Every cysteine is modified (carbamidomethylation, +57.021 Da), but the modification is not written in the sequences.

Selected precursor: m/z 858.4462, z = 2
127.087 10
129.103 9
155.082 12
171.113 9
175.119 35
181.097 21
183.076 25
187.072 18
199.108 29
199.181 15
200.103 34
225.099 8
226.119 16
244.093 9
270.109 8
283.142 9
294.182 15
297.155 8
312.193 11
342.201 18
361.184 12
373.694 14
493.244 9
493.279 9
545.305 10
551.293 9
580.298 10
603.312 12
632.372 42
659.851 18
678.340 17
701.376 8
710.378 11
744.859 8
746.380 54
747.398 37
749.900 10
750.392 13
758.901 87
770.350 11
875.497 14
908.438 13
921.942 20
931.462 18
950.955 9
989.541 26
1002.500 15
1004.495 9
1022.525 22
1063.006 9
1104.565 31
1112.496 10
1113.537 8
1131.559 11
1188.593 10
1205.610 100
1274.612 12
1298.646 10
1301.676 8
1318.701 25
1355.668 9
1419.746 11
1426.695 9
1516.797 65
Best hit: AQPTITDNKDGTVTVR, confident, 99%
Calculated mass: 1714.8850 Da
Mass error: -4.2 ppm
Intensity explained: 62%
Cleavages seen: 10 of 15
From protein: Filamin-A (FLNA, P21333)
Location: 1816-1831
Order not shown by the fragments: A1-Q2, G11-V15
Interpreted peaks:
171.113 → PT-CO internal
175.119 → y1
181.097 → PT-H2O internal
183.076 → b2-NH3
199.108 → PT internal
200.103 → b2
226.119 → QP internal
294.182 → PTI-H2O internal
297.155 → b3
312.193 → PTI internal
493.279 → b5-H2O
603.312 → y11 2+
632.372 → y6
659.851 → y12 2+
701.376 → y13-H2O 2+
710.378 → y13 2+
747.398 → y7
749.900 → y14-H2O 2+
750.392 → y14-NH3 2+
758.901 → y14 2+
875.497 → y8
989.541 → y9
1104.565 → y10
1188.593 → y11-NH3
1205.610 → y11
1301.676 → y12-NH3
1318.701 → y12
1419.746 → y13
1516.797 → y14

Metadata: Species sampled: Homo sapiens. Sample conditions: clinical group: histologically normal; time: adult; material: ovary; extract: SDS-PAGE gel protein fractionation; method: gel fractionation, LTQ Orbitrap Elite; fraction: 04. Fragmentation | HCD.